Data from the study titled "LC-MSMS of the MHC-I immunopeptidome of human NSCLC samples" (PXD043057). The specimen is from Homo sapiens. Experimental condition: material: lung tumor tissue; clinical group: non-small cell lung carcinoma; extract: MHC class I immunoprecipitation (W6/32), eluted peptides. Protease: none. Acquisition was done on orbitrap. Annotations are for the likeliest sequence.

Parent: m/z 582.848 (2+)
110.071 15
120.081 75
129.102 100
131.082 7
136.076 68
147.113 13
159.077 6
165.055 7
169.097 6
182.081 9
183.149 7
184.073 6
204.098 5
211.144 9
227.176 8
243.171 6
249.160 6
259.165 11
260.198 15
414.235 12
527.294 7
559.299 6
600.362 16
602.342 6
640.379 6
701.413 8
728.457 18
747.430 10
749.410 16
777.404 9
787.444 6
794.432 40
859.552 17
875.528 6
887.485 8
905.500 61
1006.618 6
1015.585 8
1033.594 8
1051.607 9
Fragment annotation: 120.081 is F immonium | 131.082 is a2 | 159.077 is b2 | 243.171 is y2-NH3 | 260.198 is y2 | 559.299 is b5 | 600.362 is int(PRAFK) | 728.457 is int(PRAFKK) | 749.410 is a7 | 777.404 is b7 | 859.552 is y7 | 887.485 is b8-H2O | 905.500 is b8 | 1006.618 is y8 | 1015.585 is b9-H2O | 1033.594 is b9
Suggested sequence: GTFPRAFKKL (prob. 0.99)
Mods: none
Explained intensity: 42%
Backbone bonds with an ion: 6 of 9
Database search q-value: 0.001
Organism: Homo sapiens
Order not fixed by the main ion series: G1-T2, P4-R5, A6-F7